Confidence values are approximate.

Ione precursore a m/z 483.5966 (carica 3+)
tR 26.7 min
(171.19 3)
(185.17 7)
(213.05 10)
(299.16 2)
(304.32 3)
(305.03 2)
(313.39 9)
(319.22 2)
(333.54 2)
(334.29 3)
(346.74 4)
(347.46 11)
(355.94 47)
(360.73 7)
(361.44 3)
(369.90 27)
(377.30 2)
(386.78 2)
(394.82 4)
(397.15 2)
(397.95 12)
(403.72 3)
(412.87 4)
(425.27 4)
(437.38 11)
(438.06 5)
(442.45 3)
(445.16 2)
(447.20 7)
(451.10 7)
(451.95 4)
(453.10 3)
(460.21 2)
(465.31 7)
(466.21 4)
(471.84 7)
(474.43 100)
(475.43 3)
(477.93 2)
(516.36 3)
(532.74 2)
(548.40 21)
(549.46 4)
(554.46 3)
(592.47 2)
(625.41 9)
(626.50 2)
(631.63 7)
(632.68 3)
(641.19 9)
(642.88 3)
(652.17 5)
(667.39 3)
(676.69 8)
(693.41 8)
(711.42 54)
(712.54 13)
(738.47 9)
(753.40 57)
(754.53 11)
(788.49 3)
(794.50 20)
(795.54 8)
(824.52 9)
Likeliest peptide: PAKQEAIYTQATK
Conf.: secure, 99%
Theoretical neutral mass: 1447.7671 Da
Error: +0.6 ppm
Explained intensity: 40%
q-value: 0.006
Peptide ends: one end was not made by the enzyme
Residues the ladder does not order: P1-A2, K3-Q4, T9-Q10, A11-K13
Annotated peaks:
* 319.22 = y3
* 548.40 = y5
* 711.42 = y6
* 355.94 = y6(2+)
* 824.52 = y7
* 412.87 = y7(2+)
* 641.19 = y11(2+)
* 425.27 = b4
* 213.05 = b4(2+)
* 554.46 = b5
* 625.41 = b6
* 313.39 = b6(2+)
* 738.47 = b7
* 369.90 = b7(2+)
* 347.46 = y6-H2O(2+)
* 549.46 = y5+i
* 626.50 = b6+i
* 712.54 = y6+i

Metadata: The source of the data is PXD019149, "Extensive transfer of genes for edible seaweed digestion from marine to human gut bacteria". Organism of origin: Bacteroides thetaiotaomicron. Experimental condition: strain: 3731. Digest: trypsin. Acquisition: CID on LTQ Orbitrap Classic. Fragment m/z values are accurate only to about 0.5.